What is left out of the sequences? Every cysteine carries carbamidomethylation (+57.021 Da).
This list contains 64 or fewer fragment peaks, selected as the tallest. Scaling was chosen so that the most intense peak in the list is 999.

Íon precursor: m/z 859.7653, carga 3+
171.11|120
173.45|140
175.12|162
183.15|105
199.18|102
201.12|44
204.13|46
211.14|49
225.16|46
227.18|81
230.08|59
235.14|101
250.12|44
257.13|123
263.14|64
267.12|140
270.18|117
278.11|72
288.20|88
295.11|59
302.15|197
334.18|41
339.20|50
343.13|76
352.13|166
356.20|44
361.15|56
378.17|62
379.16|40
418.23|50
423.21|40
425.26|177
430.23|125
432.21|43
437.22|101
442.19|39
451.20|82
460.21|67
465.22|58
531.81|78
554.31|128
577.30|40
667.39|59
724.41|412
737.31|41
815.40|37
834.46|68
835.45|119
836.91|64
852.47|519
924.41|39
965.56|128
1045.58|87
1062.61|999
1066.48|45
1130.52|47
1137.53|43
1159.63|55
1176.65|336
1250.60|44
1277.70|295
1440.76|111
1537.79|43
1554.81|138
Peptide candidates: {"IGMYVDTSGVNYTNPIQGLEHLR": 0.99}
Modified residues: none; Error: +1.8 ppm; Protein: Autotransporter beta-domain protein (HMPREF0397_1159, D5RD74); Taxon: Fusobacterium nucleatum; Observed mass: 2576.274 Da; Order not fixed by the main ion series: I1-G2, V5-G9
Identified fragments:
b2+	171.11
y1+	175.12
int(PI-CO)	183.15
int(PI)	211.14
int(YV-CO)	235.14
int(NY-CO)	250.12
int(YV)	263.14
int(MY-CO)	267.12
int(NY)	278.11
y2+	288.20
int(MY)	295.11
b3+	302.15
int(PIQ)	339.20
int(GMY)	352.13
int(NYT-H2O)	361.15
int(YVD)	378.17
int(NYT)	379.16
y7-NH3++	418.23
y3+	425.26
a4+	437.22
int(GMYV)	451.20
b4+	465.22
y9++	531.81
y4+	554.31
y5+	667.39
y6+	724.41
y7-H2O+	834.46
y7-NH3+	835.45
y7+	852.47
b9+	924.41
y8+	965.56
y9-NH3+	1045.58
y9+	1062.61
b11+	1137.53
y10-NH3+	1159.63
y10+	1176.65
y11+	1277.70
y12+	1440.76
y13-NH3+	1537.79
y13+	1554.81

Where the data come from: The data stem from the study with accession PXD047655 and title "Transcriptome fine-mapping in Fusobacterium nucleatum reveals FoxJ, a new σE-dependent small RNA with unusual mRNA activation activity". The sample was sourced from Fusobacterium nucleatum subsp. nucleatum ATCC 23726. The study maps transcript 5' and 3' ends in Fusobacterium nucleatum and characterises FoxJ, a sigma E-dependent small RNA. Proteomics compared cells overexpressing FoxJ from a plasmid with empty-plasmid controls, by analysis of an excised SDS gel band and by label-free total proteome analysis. Peptides were generated by digestion with trypsin. Fragmentation: HCD; instrument: Orbitrap Fusion.